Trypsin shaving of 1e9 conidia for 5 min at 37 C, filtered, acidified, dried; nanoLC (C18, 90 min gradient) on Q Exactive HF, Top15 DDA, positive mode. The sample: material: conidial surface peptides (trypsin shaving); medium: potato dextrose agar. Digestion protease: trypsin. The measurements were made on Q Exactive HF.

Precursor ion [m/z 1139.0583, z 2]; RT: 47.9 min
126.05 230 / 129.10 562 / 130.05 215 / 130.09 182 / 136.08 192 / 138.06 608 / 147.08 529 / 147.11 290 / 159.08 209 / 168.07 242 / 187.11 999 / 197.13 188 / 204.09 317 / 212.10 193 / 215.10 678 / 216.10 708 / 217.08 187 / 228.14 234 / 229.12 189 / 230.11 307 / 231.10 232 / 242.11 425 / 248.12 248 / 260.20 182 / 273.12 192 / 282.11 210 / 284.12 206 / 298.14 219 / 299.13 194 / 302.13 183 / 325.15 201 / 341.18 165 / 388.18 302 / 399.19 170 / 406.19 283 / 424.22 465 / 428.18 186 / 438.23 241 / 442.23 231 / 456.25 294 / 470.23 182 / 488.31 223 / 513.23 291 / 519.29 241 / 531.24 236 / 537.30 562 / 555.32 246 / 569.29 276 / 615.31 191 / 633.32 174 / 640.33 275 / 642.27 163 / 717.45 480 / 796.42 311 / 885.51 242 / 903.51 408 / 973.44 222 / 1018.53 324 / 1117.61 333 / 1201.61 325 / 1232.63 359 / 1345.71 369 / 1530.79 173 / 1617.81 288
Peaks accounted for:
ion	m/z
a2	187.11
b2	215.10
y1-H2O	129.10
y6	717.45
y8	903.51
y12	1345.71
y11	1232.63
y10	1117.61
y9	1018.53
int(QLDV)	456.25
b5-H2O	513.23
y1	147.11
y15	1617.81
y8-H2O	885.51
b5	531.24
y4	488.31
b3-H2O	284.12
int(SGQ)	273.12
b3	302.13
y1-NH3	130.09
y2	260.20
y14	1530.79
b6-H2O	642.27
Putative peptide: DVSQTESGQLDVDADTKDLLK [almost certain]
PTMs: none; Molecular formula: C94H157N25O40; Theoretical neutral mass: 2276.1020 Da; Error: +0.0 ppm; Matched intensity: 40%; Backbone bonds with an ion: 14 of 20; Peptide ends: one end was not made by the enzyme; Stretches of unproven order: D1-V2, Q4-T5, G8-Q9, A14-D15, T16-K17, D18-L19